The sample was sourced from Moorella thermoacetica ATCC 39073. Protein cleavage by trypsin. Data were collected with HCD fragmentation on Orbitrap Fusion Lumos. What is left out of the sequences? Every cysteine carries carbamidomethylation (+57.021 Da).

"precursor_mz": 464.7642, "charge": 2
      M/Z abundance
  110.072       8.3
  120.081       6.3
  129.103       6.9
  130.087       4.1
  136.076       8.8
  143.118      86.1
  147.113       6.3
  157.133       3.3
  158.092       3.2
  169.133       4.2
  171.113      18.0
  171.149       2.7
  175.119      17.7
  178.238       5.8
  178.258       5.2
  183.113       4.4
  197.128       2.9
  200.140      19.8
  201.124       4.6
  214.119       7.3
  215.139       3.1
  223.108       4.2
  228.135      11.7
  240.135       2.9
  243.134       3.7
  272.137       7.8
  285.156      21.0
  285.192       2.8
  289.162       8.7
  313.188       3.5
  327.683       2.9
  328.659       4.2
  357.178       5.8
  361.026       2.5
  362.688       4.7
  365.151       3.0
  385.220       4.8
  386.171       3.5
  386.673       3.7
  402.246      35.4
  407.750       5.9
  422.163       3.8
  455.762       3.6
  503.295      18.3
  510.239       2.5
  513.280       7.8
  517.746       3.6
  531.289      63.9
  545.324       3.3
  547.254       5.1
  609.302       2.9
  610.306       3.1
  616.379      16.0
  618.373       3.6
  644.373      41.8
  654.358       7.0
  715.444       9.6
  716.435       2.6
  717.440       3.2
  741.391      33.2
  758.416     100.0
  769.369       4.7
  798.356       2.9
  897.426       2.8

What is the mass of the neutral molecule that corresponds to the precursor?
With 1.00728 as the proton mass, (m/z − 1.00728) × 2 = 927.514 Da.

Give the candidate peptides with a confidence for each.
GINLEINR, very strong

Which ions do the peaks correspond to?
175.119 = y1; 289.162 = y2; 402.246 = y3; 531.289 = y4; 644.373 = y5; 758.416 = y6; 171.113 = b2; 285.156 = b3; 158.092 = y1-NH3; 272.137 = y2-NH3; 385.220 = y3-NH3; 513.280 = y4-H2O; 741.391 = y6-NH3; 143.118 = a2; 455.762 = parent-H2O++; 200.140 = IN-CO internal; 215.139 = LE-CO internal; 228.135 = IN internal; 243.134 = LE internal; 357.178 = NLE internal

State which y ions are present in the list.
y1, y2, y3, y4, y5 and y6.